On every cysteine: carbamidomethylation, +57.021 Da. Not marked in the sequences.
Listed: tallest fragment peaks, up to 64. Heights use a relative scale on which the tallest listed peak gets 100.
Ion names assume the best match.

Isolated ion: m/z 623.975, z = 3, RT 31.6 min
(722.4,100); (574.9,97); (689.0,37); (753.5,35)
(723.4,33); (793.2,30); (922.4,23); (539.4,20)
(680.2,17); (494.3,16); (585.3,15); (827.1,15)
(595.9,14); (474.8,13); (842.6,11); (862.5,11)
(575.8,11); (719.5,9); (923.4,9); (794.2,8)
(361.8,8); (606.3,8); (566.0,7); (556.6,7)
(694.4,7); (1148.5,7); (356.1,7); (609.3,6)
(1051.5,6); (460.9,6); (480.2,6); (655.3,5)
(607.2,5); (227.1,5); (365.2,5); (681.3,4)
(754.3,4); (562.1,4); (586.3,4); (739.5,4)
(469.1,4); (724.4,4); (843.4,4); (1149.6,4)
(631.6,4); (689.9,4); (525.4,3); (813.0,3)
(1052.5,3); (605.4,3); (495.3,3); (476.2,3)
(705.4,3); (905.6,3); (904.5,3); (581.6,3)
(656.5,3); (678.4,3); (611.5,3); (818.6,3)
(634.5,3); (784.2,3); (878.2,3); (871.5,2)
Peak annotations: 365.2 [y3 +FAK], 494.3 [y4 +E], 609.3 [y5 +D], 922.4 [y8 +ELA], 1051.5 [y9 +E], 1148.5 [y10 +P], 574.9 [y10²⁺], 585.3 [b4], 722.4 [b5 +H], 361.8 [b5²⁺], 474.8 [b7²⁺ +PE], 539.4 [b8²⁺ +E], 595.9 [b9²⁺ +L], 689.0 [b11²⁺ +AD], 753.5 [b12²⁺ +E], 827.1 [b13²⁺ +F], 862.5 [b14²⁺ +A], 476.2 [y4-H2O], 705.4 [b5-NH3], 495.3 [y4 13C], 586.3 [b4 13C], 723.4 [b5 13C], 923.4 [y8 13C], 1052.5 [y9 13C], 1149.6 [y10 13C]
Interpretation: RWLEHPEELADEFAK (confidence 0.99)
PTMs: none
Bonds covered: 11 of 14
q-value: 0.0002
Precursor neutral mass: 1868.903 Da

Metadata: This sample is of Mycobacterium tuberculosis variant bovis BCG origin. The proteomes of membrane vesicles (extracellular vesicles) from Mycobacterium bovis BCG were compared between two culture conditions: static culture in Sauton's medium, used for vaccine production, and planktonic culture in Mueller-Hinton II broth. Two samples came from each condition. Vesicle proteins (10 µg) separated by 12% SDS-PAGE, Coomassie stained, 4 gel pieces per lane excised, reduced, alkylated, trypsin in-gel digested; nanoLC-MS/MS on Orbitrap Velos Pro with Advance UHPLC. Sample conditions: strain: BCG; material: membrane vesicles; extract: SDS-PAGE in-gel tryptic digest. Peptides were generated by digestion with trypsin. Source instrument: LTQ Orbitrap Velos Pro. Fragments were measured at unit resolution, so match them within 0.5 m/z.